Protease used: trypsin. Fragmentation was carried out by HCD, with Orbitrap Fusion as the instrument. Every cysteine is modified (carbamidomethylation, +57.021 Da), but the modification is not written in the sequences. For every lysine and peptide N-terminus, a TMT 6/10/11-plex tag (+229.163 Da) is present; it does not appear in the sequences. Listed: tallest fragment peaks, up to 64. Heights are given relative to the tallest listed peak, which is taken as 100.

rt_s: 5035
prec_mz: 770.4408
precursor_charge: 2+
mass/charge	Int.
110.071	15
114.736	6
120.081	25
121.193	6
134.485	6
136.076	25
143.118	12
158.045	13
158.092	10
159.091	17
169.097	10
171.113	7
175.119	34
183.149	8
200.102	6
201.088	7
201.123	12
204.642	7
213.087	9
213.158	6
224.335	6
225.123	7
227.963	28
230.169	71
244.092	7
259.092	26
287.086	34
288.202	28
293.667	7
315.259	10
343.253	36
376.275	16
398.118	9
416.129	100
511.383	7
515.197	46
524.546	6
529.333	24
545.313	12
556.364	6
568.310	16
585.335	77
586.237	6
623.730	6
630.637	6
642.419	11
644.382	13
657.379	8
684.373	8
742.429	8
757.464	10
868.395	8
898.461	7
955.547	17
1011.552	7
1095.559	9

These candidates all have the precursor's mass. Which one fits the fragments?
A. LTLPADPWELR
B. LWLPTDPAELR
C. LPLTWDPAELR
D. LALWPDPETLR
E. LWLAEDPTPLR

Option B.

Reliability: near certain
Ion assignments: 158.092: y1-NH3, 159.091: imm(W), 175.119: y1, 230.169: cleaved tag, 288.202: y2, 315.259: a1, 343.253: b1, 529.333: b2, 568.310: y5-NH3, 585.335: y5, 642.419: b3, 898.461: y8, 955.547: b6, 1011.552: y9